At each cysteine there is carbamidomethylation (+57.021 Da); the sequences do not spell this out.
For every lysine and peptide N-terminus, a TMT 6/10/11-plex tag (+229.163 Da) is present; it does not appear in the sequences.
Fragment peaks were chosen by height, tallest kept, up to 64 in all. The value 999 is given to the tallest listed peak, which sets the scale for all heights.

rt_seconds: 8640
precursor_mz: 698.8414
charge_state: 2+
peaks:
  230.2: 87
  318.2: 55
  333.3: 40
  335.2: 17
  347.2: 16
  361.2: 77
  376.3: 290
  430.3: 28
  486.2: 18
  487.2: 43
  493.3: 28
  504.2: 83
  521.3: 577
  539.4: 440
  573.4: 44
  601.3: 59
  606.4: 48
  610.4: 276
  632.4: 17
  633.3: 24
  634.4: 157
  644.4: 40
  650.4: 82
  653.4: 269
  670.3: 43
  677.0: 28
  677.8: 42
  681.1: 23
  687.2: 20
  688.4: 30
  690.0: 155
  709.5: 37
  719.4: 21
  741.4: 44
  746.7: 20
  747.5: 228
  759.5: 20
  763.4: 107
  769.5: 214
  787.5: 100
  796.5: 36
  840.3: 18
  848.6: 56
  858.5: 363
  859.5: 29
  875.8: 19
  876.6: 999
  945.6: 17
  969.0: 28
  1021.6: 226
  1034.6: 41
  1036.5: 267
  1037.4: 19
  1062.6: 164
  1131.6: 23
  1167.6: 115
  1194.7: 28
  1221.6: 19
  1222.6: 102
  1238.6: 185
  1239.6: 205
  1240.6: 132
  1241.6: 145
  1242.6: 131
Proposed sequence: MCLLEWCR
Chance of being right: 99%
Calculated monoisotopic mass: 1395.6664 Da; Precursor mass error: +1.3 ppm; Bond coverage: 6 of 7; Protein match: tRNA-dihydrouridine(20) synthase [NAD(P)+]-like (DUS2, Q9NX74)
Explained peaks: 318.2: y2-NH3+ | 333.3: a1+ | 335.2: y2+ | 361.2: b1+ | 493.3: a2+ | 504.2: y3-NH3+ or b2-NH3+ | 521.3: y3+ or b2+ | 606.4: a3+ | 633.3: y4-NH3+ | 634.4: b3+ | 650.4: y4+ | 690.0: prec-H2O++ | 719.4: a4+ | 747.5: b4+ | 763.4: y5+ | 848.6: a5+ | 858.5: b5-H2O+ | 876.6: y6+ | 1034.6: a6+ | 1036.5: y7+ | 1037.4: y7+ isotope | 1062.6: b6+ | 1194.7: a7+ | 1222.6: b7+

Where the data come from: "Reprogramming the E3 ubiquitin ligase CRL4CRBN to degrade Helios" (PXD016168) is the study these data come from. The sample was prepared from Homo sapiens. Sample conditions: run type: fraction series; strain: Jurkat; material: cells; health: T-cell acute lymphoblastic leukemia cell line; time: 4 hours; tmt channels: vehicle (DMSO) x3, ALV1 1 µM, ALV2 1 µM; fraction: 24. Protease for the digest: trypsin. Instrument = Orbitrap Fusion Lumos; fragmentation = CID. Expect fragment mass errors of up to 0.5 m/z.